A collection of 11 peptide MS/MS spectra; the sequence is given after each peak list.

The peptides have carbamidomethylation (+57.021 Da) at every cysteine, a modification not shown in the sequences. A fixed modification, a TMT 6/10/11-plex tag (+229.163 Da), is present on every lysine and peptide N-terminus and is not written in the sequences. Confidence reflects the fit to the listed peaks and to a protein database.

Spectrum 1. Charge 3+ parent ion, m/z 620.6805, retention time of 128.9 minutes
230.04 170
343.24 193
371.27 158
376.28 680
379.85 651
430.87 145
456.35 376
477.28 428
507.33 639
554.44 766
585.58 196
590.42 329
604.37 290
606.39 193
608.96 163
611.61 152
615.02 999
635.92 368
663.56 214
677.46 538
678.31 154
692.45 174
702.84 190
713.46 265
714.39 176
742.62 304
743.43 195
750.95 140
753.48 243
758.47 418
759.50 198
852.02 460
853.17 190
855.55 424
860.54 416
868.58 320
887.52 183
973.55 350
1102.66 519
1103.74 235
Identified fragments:
- b1, 343.24
- y1, 376.28
- y4++, 379.85
- b5++, 430.87
- b2, 456.35
- y2, 507.33
- y3-NH3, 604.37
- b8-H2O++, 611.61
- parent-H2O+++, 615.02
- b9++, 677.46
- y9++, 702.84
- b4, 713.46
- y4, 758.47
- b5, 860.54
- y5, 887.52
- b6, 973.55
- b7, 1102.66
- b7 isotope, 1103.74
Rank 1: LLPCFLEHNMK, 99%

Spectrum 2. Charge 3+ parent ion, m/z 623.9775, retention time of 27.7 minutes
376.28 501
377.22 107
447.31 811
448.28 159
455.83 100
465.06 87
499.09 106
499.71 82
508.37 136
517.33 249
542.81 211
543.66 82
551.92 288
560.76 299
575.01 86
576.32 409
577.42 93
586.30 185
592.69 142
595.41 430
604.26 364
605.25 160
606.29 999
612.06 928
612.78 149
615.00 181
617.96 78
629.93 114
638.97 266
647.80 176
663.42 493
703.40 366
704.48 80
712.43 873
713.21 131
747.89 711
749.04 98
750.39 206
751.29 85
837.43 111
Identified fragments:
- y1, 376.28
- y1 isotope, 377.22
- y2, 447.31
- y2 isotope, 448.28
- b9-H2O++, 508.37
- b9++, 517.33
- b10-H2O++, 551.92
- b10++, 560.76
- y3, 576.32
- y3 isotope, 577.42
- b11-H2O++, 595.41
- b11++, 604.26
- parent-H2O+++, 617.96
- b12-H2O++, 638.97
- b12++, 647.80
- y4, 663.42
- b13-H2O++, 703.40
- b13++, 712.43
- b14++, 747.89
- y5, 750.39
- y5 isotope, 751.29
- y6, 837.43
Rank 1: SHSSGSSSSSSSEAK, 90%

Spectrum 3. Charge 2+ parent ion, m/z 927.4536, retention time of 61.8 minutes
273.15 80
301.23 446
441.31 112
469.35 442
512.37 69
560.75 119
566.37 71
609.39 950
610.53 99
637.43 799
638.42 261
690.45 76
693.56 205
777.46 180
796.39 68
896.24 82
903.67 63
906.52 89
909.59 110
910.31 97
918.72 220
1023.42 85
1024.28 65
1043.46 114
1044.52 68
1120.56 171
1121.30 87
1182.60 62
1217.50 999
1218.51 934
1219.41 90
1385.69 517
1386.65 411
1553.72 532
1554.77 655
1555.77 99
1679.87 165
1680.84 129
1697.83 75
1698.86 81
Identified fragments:
- b1, 301.23
- a3, 441.31
- b3, 469.35
- y10++, 512.37
- y11++, 560.75
- b4, 566.37
- y12++ or a5, 609.39
- b5, 637.43
- b5 isotope, 638.42
- y14++, 693.56
- y16++, 777.46
- parent-H2O++, 918.72
- y10, 1023.42
- y10 isotope, 1024.28
- y11, 1120.56
- y12, 1217.50
- y12 isotope, 1218.51
- y14, 1385.69
- y14 isotope, 1386.65
- y16, 1553.72
- b16, 1679.87
- b16 isotope, 1680.84
Rank 1: APAPAPPPSGSTSCGDR, 90%

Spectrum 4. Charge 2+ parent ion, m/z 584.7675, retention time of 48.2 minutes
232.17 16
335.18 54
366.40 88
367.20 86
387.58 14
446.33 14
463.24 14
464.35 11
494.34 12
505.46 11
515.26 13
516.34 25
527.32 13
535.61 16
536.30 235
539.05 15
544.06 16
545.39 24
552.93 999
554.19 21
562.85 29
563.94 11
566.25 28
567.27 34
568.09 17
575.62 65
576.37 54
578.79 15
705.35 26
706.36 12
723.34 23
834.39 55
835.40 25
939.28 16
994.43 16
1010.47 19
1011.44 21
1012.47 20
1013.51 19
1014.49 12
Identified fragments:
- y2, 335.18
- b3, 545.39
- y5, 723.34
- b6, 994.43
Rank 1: SEVCECR, 90%

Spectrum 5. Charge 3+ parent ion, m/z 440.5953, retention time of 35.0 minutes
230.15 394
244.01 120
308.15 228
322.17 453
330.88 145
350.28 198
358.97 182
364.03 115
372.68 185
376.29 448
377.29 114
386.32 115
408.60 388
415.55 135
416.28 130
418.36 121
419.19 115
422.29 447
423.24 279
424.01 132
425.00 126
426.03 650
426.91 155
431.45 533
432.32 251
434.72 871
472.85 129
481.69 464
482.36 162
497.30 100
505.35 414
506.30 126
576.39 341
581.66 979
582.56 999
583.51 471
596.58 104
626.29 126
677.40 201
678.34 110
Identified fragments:
- b3++, 322.17
- b4++, 372.68
- y1, 376.29
- y1 isotope, 377.29
- b1, 386.32
- b5++, 408.60
- parent-H2O+++, 434.72
- b6++, 472.85
- b2-NH3, 497.30
- y2, 505.35
- y2 isotope, 506.30
- y3, 576.39
- b3-NH3, 626.29
- y4, 677.40
- y4 isotope, 678.34
Rank 1: RQETAEK, 99%

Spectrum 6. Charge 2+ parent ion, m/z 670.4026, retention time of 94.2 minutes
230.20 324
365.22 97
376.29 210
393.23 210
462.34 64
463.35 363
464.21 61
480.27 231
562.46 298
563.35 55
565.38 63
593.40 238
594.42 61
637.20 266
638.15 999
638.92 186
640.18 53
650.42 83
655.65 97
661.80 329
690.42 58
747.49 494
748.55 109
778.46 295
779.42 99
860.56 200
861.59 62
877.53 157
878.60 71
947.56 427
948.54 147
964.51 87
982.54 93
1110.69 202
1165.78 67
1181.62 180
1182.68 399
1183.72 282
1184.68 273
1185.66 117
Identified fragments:
- a1, 365.22
- y1, 376.29
- b1, 393.23
- b2-H2O, 462.34
- y2, 463.35
- y2 isotope, 464.21
- b2, 480.27
- y3, 562.46
- y3 isotope, 563.35
- a3, 565.38
- b3, 593.40
- b3 isotope, 594.42
- b4, 650.42
- parent-H2O++, 661.80
- y4, 690.42
- y5, 747.49
- y5 isotope, 748.55
- b5, 778.46
- b5 isotope, 779.42
- y6, 860.56
- y6 isotope, 861.59
- b6, 877.53
- b6 isotope, 878.60
- y7, 947.56
- y7 isotope, 948.54
- b7, 964.51
Rank 1: YSLGQVSK, 99%

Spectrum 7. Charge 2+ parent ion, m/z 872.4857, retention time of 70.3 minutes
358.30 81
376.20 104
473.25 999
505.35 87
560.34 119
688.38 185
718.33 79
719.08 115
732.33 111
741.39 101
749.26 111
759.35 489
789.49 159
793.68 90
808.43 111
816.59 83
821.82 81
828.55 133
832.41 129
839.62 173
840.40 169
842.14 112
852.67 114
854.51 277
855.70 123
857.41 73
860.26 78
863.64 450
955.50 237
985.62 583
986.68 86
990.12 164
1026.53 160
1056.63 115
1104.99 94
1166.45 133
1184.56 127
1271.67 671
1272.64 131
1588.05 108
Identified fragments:
- b1 or y1-H2O, 358.30
- y1, 376.20
- b2 or y2, 473.25
- y3, 560.34
- b5, 688.38
- y5, 718.33
- b6-H2O, 741.39
- b6, 759.35
- y6, 789.49
- parent-H2O++, 863.64
- b8, 955.50
- y8, 985.62
- y8 isotope, 986.68
- b9, 1026.53
- y9, 1056.63
- b11, 1184.56
- y12, 1271.67
- y12 isotope, 1272.64
Rank 1: QDGGTAPVASASPK, 99%

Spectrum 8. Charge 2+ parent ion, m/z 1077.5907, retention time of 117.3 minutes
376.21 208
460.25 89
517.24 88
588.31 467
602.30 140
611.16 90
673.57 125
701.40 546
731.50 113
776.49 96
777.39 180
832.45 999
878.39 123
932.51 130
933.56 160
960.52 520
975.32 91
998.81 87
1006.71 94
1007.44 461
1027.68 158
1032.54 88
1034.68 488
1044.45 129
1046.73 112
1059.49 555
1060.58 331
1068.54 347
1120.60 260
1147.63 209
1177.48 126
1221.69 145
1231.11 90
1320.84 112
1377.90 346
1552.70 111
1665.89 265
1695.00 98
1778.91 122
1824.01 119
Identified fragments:
- y1, 376.21
- b2, 460.25
- y3, 602.30
- y4, 731.50
- b5, 777.39
- y5, 832.45
- b6, 878.39
- y6, 933.56
- b7, 1007.44
- y7, 1034.68
- parent-H2O++, 1068.54
- b8, 1120.60
- y8, 1147.63
- b9, 1221.69
- y10, 1377.90
- b12, 1552.70
- b13, 1665.89
- y13, 1695.00
- b14, 1778.91
- y14, 1824.01
Rank 1: TETSETEITTTEIIK, 99%

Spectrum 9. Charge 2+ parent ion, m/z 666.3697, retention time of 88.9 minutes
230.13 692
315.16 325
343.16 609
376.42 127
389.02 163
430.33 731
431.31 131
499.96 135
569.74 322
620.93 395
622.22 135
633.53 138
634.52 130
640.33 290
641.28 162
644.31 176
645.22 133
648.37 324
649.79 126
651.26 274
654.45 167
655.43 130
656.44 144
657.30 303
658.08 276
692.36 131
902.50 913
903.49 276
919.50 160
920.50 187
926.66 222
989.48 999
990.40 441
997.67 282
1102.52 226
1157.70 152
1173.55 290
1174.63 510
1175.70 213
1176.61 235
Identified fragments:
- a1, 315.16
- b1, 343.16
- b2, 430.33
- b2 isotope, 431.31
- b4, 640.33
- parent-H2O++, 657.30
- y6, 692.36
- y8, 902.50
- y8 isotope, 903.49
- b7, 926.66
- y9, 989.48
- y9 isotope, 990.40
- b8, 997.67
- b9, 1157.70
Rank 1: LSPLTGQACR, 99%

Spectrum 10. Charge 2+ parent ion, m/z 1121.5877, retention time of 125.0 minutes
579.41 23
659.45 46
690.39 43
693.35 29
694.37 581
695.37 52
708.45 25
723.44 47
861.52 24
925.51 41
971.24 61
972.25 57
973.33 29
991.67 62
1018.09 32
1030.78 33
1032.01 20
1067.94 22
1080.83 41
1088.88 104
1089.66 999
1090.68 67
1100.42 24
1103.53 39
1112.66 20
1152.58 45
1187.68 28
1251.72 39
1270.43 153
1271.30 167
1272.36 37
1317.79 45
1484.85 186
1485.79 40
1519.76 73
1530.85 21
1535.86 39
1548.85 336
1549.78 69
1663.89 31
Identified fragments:
- b3, 579.41
- b4, 694.37
- b4 isotope, 695.37
- y4, 723.44
- y6, 925.51
- b7, 991.67
- b8, 1090.68
- y8, 1152.58
- b9-NH3, 1187.68
- y9, 1251.72
- b10, 1317.79
- b12, 1519.76
- y12-H2O, 1530.85
- y12, 1548.85
- y12 isotope, 1549.78
- y13, 1663.89
Rank 1: YSVDPSIVNISDEM(+15.99)AK, 90%

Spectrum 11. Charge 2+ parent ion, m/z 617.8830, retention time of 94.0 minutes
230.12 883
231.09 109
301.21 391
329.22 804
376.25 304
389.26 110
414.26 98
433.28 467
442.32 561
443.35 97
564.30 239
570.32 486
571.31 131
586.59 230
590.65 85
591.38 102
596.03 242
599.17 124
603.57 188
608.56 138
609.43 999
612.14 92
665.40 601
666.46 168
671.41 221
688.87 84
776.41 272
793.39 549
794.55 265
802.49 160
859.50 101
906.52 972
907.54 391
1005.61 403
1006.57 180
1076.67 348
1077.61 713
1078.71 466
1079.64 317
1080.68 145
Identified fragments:
- a1, 301.21
- b1, 329.22
- y1, 376.25
- a2, 414.26
- y2, 433.28
- b2, 442.32
- b2 isotope, 443.35
- y3, 564.30
- b3, 570.32
- b3 isotope, 571.31
- y4, 665.40
- y4 isotope, 666.46
- b4, 671.41
- y5-NH3, 776.41
- y5, 793.39
- y5 isotope, 794.55
- b5, 802.49
- b6, 859.50
- y6, 906.52
- y6 isotope, 907.54
Rank 1: VIQTMGK, 99%

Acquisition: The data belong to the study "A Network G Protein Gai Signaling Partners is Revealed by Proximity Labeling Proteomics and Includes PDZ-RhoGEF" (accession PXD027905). Organism of origin: Homo sapiens. Proteins were cut into peptides with trypsin. Spectra were acquired by CID fragmentation; the instrument was Orbitrap Fusion. Fragment masses are of low resolution, good to about 0.5 m/z.